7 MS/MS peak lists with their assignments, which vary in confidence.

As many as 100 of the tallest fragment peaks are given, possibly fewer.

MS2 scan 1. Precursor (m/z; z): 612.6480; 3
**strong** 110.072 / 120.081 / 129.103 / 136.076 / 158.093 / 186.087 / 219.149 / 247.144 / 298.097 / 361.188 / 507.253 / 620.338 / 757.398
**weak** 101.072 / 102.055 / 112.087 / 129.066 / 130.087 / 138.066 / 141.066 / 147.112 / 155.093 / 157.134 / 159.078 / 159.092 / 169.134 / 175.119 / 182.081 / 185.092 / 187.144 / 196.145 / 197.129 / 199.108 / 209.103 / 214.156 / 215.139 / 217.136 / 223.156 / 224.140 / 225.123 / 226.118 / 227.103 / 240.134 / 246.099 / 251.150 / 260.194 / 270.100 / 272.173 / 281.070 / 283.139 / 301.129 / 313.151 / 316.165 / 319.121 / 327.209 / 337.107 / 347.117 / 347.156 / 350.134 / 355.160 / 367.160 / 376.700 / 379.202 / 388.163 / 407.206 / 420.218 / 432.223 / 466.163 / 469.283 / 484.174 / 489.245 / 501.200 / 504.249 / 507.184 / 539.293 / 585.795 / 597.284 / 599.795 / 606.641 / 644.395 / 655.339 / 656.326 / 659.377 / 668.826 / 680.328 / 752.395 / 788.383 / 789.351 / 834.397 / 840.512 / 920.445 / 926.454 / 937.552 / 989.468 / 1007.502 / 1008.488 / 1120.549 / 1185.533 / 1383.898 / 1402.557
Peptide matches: {"QLEKDTISYHLSSASR via the M+1 peak": "99%"}
Peak annotations: a1 (101.072), imm(E) (102.055), imm(H) (110.072), imm(R-NH3) (112.087), imm(Y) (136.076), internal SA-H2O (141.066), y1-NH3 (158.093), internal SA (159.078), y1 (175.119), internal TI-CO (187.144), internal TI-H2O (197.129), a2 (214.156), internal TI (215.139), internal HL-CO (223.156), b2-H2O (224.140), b2-NH3 (225.123), internal HL (251.150), internal YH (301.129), y3-NH3 (316.165), y7 2+ (379.202), internal SYH (388.163), y4 (420.218), y5-H2O (489.245), y9 2+ (504.249), y5 (507.253), b5-NH3 (597.284), b10-NH3 2+ (599.795), precursor-NH3 3+ (606.641), y6 (620.338), b11-NH3 2+ (656.326), y12 2+ (668.826), y7 (757.398), y14-H2O 2+ (788.383), y8 (920.445), y9-H2O (989.468), y9 (1007.502)

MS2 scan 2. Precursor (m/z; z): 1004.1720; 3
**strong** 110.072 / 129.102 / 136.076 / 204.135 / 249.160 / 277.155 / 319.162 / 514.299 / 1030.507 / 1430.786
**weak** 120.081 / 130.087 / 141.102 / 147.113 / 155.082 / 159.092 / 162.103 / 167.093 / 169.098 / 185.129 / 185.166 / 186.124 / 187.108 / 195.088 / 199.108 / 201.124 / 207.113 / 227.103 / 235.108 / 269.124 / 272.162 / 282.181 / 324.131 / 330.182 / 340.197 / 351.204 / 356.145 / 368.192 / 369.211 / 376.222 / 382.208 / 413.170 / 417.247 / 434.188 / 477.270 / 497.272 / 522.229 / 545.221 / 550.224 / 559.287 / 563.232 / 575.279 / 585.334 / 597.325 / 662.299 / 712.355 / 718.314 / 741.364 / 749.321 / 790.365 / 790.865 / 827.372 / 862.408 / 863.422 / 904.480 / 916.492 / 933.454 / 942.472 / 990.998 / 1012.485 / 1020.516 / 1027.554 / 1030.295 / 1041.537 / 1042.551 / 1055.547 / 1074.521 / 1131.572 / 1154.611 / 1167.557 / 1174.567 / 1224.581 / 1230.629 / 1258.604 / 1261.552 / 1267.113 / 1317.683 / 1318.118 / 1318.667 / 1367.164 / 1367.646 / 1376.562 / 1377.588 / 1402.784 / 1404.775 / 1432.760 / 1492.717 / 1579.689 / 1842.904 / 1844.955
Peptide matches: {"YLVTWSNRPISIPEEGHPALSVEDDGK via the M+1 peak": "95%"}
Peak annotations: imm(H) (110.072), y1-H2O (129.102), y1-NH3 (130.087), imm(Y) (136.076), internal PA-CO (141.102), y1 (147.113), imm(W) (159.092), internal GH-CO (167.093), internal PA (169.098), internal AL (185.129), y2-H2O (186.124), y2-NH3 (187.108), internal GH (195.088), internal PE-CO (199.108), internal VT (201.124), y2 (204.135), internal PE (227.103), a2 (249.160), internal ALS (272.162), b2 (277.155), internal PAL (282.181), y3 (319.162), internal EGH (324.131), internal PEE (356.145), internal PALS (369.211), b3 (376.222), y4 (434.188), b4 (477.270), y5-H2O (545.221), internal PEEGH (550.224), b9 2+ (559.287), y5 (563.232), y11-H2O 2+ (575.279), internal PALSVE (597.325), y6 (662.299), y7 (749.321), y15 2+ (790.365), y15 2+ isotope (790.865), y8 (862.408), y9 (933.454), y10-H2O (1012.485), b8 (1020.516), y10 (1030.507), y11 (1167.557), y12 (1224.581), y23-NH3 2+ (1258.604), y23 2+ (1267.113), b11 (1317.683), y25 2+ (1367.164), a12 (1402.784), b12 (1430.786), b16 (1842.904)

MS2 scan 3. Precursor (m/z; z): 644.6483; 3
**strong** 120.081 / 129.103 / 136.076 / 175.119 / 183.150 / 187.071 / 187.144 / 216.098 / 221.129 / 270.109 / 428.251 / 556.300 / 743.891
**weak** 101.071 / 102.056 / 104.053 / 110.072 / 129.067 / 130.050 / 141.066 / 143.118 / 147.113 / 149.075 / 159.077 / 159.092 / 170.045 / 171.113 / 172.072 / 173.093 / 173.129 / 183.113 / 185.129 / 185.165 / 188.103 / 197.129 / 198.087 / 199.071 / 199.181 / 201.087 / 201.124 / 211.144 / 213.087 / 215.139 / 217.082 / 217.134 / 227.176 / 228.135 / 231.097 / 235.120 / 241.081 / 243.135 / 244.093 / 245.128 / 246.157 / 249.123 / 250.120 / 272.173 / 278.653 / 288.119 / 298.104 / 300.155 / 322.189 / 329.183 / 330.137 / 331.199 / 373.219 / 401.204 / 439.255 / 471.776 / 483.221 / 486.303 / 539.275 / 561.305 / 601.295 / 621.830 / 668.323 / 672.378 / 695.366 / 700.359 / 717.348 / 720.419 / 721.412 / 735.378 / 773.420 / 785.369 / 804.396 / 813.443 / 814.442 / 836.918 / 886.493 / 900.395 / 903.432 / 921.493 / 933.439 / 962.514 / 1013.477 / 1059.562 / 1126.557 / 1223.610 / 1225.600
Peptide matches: {"TLNTN[+0.9840]YPLIDNDPHFR via the M+1 peak": "75%", "TLNTNYPLIDNDPHFR via the M+2 peak": "10%", "TLN[+0.9840]TNYPLIDNDPHFR via the M+1 peak": "5%"}
A deamidated peptide is hard to tell from a heavier isotope of the unmodified one.
Peak annotations for the leading candidate: imm(H) (110.072), imm(F) (120.081), imm(Y) (136.076), y1 (175.119), a2 (187.144), b2-H2O (197.129), b2 (215.139), y4 2+ (278.653), y2 (322.189), b3 (329.183), internal PLID (439.255), y4-NH3 (539.275), y4 (556.300), internal PLIDND (668.323), y6 (785.369), y7 (900.395), y8 (1013.477), y9 (1126.557), y10 (1223.610)

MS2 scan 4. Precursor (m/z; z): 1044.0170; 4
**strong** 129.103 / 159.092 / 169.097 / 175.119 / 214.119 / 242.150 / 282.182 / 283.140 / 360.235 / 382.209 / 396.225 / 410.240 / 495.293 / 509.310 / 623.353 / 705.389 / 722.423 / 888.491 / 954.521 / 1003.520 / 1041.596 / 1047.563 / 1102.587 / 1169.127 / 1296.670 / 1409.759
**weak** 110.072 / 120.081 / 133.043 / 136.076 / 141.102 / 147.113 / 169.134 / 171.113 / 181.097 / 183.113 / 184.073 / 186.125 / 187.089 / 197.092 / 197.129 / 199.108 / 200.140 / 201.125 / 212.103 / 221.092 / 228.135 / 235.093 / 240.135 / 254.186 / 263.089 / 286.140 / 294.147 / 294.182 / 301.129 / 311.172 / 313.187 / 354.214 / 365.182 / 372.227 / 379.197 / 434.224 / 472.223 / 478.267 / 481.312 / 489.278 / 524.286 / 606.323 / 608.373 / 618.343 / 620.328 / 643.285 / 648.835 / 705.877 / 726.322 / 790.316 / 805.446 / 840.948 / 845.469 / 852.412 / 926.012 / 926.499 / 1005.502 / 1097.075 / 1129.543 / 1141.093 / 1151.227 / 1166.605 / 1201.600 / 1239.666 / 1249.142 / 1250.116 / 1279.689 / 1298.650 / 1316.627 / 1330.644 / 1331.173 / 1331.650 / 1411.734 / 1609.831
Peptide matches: {"VNPAIQVPTLC[+57.0215]GNM[+15.9949]YC[+57.0215]GSVWGGLASIIGHVDSAQLEGKR via the M+2 peak": "65%", "VNPAIQVPTLC[+57.0215]GN[+0.9840]M[+15.9949]YC[+57.0215]GSVWGGLASIIGHVDSAQLEGKR via the M+1 peak": "30%"}
A deamidated peptide is hard to tell from a heavier isotope of the unmodified one.
Peak annotations for the leading candidate: imm(H) (110.072), imm(C(cam)) (133.043), imm(Y) (136.076), internal PA-CO (141.102), imm(W) (159.092), internal PA (169.097), internal VP-CO (169.134), internal GL (171.113), y1 (175.119), internal PT-H2O (181.097), internal SI-H2O (183.113), a2 (186.125), b2-NH3 (197.092), internal VP (197.129), internal PT (199.108), internal QV-CO (200.140), internal SI (201.125), internal NP (212.103), b2 (214.119), internal QV (228.135), internal IQ (242.150), internal PAI (282.182), internal NPA (283.140), b3-NH3 (294.147), internal WGG (301.129), b3 (311.172), internal AIQ (313.187), a4 (354.214), y3 (360.235), b4-NH3 (365.182), b4 (382.209), internal NPAI (396.225), internal PAIQ (410.240), internal PTLC[+57.0215] (472.223), b5-NH3 (478.267), y4 (489.278), b5 (495.293), internal PAIQV (509.310), b6-NH3 (606.323), y11 2+ (620.328), b6 (623.353), internal PTLC[+57.0215]GN (643.285), y12 2+ (648.835), y13 2+ (705.389), b7 (722.423), y15 2+ (805.446), y16 2+ (840.948), y8 (888.491), y18 2+ (926.012), y19 2+ (954.521), y9 (1003.520), y20 2+ (1047.563), y10 (1102.587), y23 2+ (1169.127), y24 2+ (1249.142), y12 (1296.670), y13 (1409.759)

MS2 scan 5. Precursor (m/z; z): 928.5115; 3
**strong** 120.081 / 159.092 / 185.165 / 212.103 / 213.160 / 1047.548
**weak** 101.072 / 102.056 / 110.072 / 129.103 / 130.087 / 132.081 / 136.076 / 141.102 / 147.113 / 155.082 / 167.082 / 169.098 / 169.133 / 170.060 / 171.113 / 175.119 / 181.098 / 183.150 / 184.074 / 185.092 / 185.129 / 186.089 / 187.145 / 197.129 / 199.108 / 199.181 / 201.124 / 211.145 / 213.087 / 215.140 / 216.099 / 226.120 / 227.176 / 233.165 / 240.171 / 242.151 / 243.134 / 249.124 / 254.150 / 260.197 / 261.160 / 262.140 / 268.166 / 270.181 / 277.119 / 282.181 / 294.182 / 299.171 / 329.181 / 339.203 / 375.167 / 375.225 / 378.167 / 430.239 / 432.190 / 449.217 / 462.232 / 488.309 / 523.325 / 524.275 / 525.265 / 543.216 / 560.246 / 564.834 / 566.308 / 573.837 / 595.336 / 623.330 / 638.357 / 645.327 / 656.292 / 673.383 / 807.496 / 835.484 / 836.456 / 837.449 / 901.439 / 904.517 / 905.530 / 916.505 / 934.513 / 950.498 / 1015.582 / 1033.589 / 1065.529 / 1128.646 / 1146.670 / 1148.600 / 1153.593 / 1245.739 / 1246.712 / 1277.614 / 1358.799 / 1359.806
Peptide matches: {"VIGPIAFHPLTVLFETPNYGQLLDK via the M+1 peak": "98%"}
Peak annotations: imm(Q) (101.072), imm(E) (102.056), imm(H) (110.072), imm(F) (120.081), y1-H2O (129.103), y1-NH3 (130.087), imm(Y) (136.076), y1 (147.113), internal GP (155.082), internal IG (171.113), internal TP-H2O (181.098), internal PI-CO (183.150), internal IA (185.129), a2 (185.165), internal GQ (186.089), internal LT-CO (187.145), internal LT-H2O (197.129), internal TP (199.108), internal LL-CO (199.181), internal TV (201.124), internal PI (211.145), internal PN (212.103), b2 (213.160), internal LT (215.140), internal LL (227.176), internal LF-CO (233.165), internal QL (242.151), internal FE-CO (249.124), internal LF (261.160), y2 (262.140), internal IGP (268.166), b3 (270.181), internal FE (277.119), internal PIA (282.181), internal GQL (299.171), internal GPIA (339.203), internal PNY (375.167), y3 (375.225), internal FET (378.167), internal PNYG (432.190), internal YGQL (462.232), y4 (488.309), y9 2+ (524.275), internal PNYGQ (560.246), b11-H2O 2+ (564.834), internal PIAFH (566.308), b11 2+ (573.837), y6 (673.383), b8 (835.484), y7 (836.456), y8 (950.498), y9 (1047.548), b11-H2O (1128.646), b11 (1146.670), y10 (1148.600), b12 (1245.739)

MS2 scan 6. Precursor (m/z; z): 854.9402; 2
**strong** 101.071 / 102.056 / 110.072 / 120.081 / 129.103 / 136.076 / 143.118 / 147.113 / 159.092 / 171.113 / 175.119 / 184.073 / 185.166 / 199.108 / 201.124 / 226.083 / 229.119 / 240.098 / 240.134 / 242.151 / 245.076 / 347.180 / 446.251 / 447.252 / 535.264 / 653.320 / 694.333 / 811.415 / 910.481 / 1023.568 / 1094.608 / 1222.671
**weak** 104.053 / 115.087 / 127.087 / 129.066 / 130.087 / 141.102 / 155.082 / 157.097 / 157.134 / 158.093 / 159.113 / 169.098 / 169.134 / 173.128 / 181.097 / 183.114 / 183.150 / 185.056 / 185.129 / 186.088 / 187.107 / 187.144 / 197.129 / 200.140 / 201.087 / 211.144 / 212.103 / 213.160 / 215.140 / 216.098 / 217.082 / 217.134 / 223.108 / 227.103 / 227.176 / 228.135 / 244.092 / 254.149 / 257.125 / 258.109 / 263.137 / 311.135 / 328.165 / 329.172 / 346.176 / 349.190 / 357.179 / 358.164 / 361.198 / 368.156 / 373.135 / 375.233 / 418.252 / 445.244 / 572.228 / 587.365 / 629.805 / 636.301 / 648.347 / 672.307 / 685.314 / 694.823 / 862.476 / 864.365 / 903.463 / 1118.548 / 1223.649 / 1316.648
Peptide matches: {"IDEQQAIVYLC[+57.0215]SLR via the M+1 peak": "99%"}
Peak annotations: imm(Q) (101.071), imm(E) (102.056), imm(Y) (136.076), y1-NH3 (158.093), y1 (175.119), a2 (201.124), b2 (229.119), b3 (358.164), internal DEQ (373.135), y3 (375.233), y4 (535.264), y5 (648.347), b6 (685.314), y6 (811.415), y7 (910.481), y8 (1023.568), y9 (1094.608), y10 (1222.671)

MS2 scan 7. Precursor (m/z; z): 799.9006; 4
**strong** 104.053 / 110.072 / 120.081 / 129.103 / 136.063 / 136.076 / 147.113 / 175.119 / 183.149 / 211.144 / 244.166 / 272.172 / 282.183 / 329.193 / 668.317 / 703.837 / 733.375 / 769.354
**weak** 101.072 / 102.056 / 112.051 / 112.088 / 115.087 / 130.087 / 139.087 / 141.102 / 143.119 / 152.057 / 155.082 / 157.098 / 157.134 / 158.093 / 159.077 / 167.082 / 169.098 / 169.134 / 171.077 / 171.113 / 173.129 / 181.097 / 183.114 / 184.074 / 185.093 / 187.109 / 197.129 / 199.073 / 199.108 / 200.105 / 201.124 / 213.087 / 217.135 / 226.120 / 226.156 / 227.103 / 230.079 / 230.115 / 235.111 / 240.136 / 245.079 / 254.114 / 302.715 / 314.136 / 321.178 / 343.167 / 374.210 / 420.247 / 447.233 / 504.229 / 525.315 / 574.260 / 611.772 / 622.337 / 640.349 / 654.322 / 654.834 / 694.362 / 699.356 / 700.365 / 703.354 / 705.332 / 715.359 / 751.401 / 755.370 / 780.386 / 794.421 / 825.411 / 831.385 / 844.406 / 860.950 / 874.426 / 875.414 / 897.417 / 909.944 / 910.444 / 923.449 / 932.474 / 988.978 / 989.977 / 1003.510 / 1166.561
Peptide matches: {"RRS[+79.9663]MPALDSAGLAMPLAPLYAAQPTDVSSK via the M+2 peak": "45%", "RRSMPALDS[+79.9663]AGLAMPLAPLYAAQPTDVSSK via the M+2 peak": "45%"}
The fragments leave the site open.
Peak annotations for the leading candidate: imm(Q) (101.072), imm(M) (104.053), imm(R-NH3) (112.088), y1-H2O (129.103), y1-NH3 (130.087), imm(Y) (136.076), y1 (147.113), internal PAL (282.183), internal PTD (314.136), y3 (321.178), internal PLY (374.210), y4 (420.247), b8 2+ (504.229), b10-H2O 2+ (574.260), b11 2+ (611.772), b12 2+ (668.317), b13 2+ (703.837), y7-H2O (715.359), y7 (733.375), b14 2+ (769.354), y8-NH3 (844.406), b17-H3PO4 2+ (860.950), b16 2+ (874.426), b17 2+ (909.944), b17 2+ isotope (910.444), y9 (932.474), y10 (1003.510)

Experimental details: Species: Neurospora crassa. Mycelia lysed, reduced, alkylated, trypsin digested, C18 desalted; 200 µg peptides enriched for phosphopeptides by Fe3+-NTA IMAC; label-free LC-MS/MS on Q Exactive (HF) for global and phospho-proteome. The proteins underwent trypsin digestion.